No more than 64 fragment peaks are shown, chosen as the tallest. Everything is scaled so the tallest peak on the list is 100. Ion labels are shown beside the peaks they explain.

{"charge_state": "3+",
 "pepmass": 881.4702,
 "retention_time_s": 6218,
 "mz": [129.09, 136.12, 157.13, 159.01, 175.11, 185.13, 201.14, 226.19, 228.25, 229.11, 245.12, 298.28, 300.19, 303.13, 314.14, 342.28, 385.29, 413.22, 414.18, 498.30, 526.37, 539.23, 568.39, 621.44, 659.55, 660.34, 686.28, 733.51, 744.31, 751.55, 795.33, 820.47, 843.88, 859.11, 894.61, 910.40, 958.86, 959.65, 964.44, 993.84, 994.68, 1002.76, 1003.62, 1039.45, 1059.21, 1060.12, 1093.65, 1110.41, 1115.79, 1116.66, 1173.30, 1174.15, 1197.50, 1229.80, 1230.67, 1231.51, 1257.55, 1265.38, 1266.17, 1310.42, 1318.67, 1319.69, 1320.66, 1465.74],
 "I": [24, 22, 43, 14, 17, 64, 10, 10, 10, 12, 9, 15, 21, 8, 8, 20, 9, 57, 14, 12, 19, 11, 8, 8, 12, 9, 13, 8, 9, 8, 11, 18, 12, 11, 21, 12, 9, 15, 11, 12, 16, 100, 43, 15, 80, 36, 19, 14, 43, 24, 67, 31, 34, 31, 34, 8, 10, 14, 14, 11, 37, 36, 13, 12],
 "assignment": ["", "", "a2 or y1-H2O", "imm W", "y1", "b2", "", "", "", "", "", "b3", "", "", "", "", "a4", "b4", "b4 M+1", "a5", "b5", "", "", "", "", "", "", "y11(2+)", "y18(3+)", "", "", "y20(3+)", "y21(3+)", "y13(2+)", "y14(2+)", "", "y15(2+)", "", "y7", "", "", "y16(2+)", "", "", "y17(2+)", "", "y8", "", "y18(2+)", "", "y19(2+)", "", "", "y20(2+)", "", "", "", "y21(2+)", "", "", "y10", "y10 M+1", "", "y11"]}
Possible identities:
1. IALDLISEANHFPKETLEFWLR	0.99
Monoisotopic mass: 2641.3904 Da
Mass error: -0.6 ppm
Intensity explained: 58%
Backbone bonds with an ion: 14 of 21
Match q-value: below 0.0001
Protein's organism: Homo sapiens
Measured neutral mass: 2641.389 Da
Order not shown by the fragments: N10-H11, P13-K14, T16-L21

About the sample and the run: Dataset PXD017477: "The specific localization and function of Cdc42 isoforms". Organism: Homo sapiens. Sample conditions: strain: HEK; material: cell lysate; extract: GFP-Trap immunoprecipitation, on-bead trypsin/LysC digest; time: 2 days after transfection. The proteins underwent trypsin digestion. Spectra were acquired by HCD fragmentation; the instrument was Orbitrap Fusion. Fragment tolerance: 0.5 m/z.